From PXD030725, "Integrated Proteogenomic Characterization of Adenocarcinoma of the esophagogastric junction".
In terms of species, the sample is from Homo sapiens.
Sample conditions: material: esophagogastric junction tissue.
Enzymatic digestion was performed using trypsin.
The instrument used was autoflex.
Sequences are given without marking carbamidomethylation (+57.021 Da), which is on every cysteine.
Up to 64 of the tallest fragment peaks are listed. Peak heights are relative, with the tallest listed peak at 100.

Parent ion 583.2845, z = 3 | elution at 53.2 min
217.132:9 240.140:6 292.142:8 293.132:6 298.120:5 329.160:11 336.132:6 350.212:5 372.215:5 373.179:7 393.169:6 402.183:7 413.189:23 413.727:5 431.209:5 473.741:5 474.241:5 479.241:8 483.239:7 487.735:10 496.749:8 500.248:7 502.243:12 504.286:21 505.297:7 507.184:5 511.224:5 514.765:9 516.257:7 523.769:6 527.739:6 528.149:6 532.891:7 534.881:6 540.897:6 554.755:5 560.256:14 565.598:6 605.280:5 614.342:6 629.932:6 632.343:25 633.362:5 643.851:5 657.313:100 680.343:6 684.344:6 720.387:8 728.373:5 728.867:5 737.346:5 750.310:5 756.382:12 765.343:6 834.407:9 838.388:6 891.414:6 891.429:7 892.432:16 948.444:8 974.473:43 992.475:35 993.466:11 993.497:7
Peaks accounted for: 413.189 -> y3 +WAH, 560.256 -> y4 +F, 657.313 -> y5 +P, 329.160 -> y5++, 756.382 -> y6 +V, 728.867 -> y13++, 292.142 -> b3 +GPH, 504.286 -> b5 +LV, 632.343 -> b6 +Q, 834.407 -> b8 +SD, 891.429 -> b9 +G, 992.475 -> b10 +T, 496.749 -> b10++, 614.342 -> b6-H2O, 974.473 -> b10-H2O, 487.735 -> b10-H2O++, 431.209 -> PFW internal, 502.243 -> PFWA internal
Peptide: GPHLVQSDGTVPFWAH
Reliability: firm
Alternative assignments: -
Calculated monoisotopic mass: 1746.8478 Da; Precursor mass error: -9.2 ppm; Explained intensity: 55%; Source protein: Protein ERGIC-53 (LMAN1, P49257); Measured neutral mass: 1746.832 Da; Termini: one end was not made by the enzyme; Stretches of unproven order: G1-H3, L4-V5, S7-D8, W14-H16